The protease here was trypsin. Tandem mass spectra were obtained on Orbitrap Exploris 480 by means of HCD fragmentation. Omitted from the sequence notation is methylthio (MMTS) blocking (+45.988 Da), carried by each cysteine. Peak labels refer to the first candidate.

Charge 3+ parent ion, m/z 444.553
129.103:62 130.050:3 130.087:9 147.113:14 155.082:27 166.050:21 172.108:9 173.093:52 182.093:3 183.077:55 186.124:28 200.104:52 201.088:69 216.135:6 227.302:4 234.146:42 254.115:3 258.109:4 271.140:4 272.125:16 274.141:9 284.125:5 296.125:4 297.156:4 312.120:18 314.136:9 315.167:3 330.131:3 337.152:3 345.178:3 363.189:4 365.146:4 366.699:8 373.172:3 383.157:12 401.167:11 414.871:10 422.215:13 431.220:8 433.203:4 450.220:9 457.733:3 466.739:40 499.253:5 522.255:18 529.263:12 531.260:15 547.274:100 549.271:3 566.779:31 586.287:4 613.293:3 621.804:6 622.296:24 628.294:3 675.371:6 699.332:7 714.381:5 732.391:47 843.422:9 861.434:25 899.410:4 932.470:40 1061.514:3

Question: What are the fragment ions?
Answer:
| m/z | ion |
|---|---|
| 147.113 | y1 +K |
| 234.146 | y2 +S |
| 363.189 | y3 +E |
| 450.220 | y4 +S |
| 547.274 | y5 +P |
| 274.141 | y5^2 |
| 675.371 | y6 +K |
| 732.391 | y7 +G |
| 366.699 | y7^2 |
| 861.434 | y8 +E |
| 431.220 | y8^2 |
| 932.470 | y9 +A |
| 466.739 | y9^2 |
| 1061.514 | y10 +E |
| 531.260 | y10^2 |
| 566.779 | y11^2 +A |
| 200.104 | b2 +AQ |
| 271.140 | b3 +A |
| 129.103 | y1-H2O |
| 130.087 | y1-NH3 |
| 216.135 | y2-H2O |
| 345.178 | y3-H2O |
| 173.093 | y3-H2O^2 |
| 529.263 | y5-H2O |
| 714.381 | y7-H2O |
| 843.422 | y8-H2O |
| 422.215 | y8-H2O^2 |
| 457.733 | y9-H2O^2 |
| 522.255 | y10-H2O^2 |
| 621.804 | y12-H2O^2 |
| 622.296 | y12-NH3^2 |
| 182.093 | b2-H2O |
| 183.077 | b2-NH3 |
| 254.115 | b3-NH3 |
| 383.157 | b4-NH3 |
| 433.203 | b9-NH3^2 |
| 172.108 | a2 |
| 186.124 | internal GK |
| 201.088 | internal AE |
| 258.109 | internal AEG |
| 272.125 | internal AEA |
| 296.125 | internal PSE-H2O |
| 297.156 | internal EGK-H2O |
| 312.120 | internal EAE-H2O |
| 314.136 | internal PSE |
| 315.167 | internal EGK |
| 330.131 | internal EAE |
| 401.167 | internal AEAE |

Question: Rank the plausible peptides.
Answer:
1. AQAEAEGKPSESK (high)

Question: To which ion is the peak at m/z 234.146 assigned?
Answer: m/z 234.146 represents y2, namely the last 2 residues (SK), charge 1+.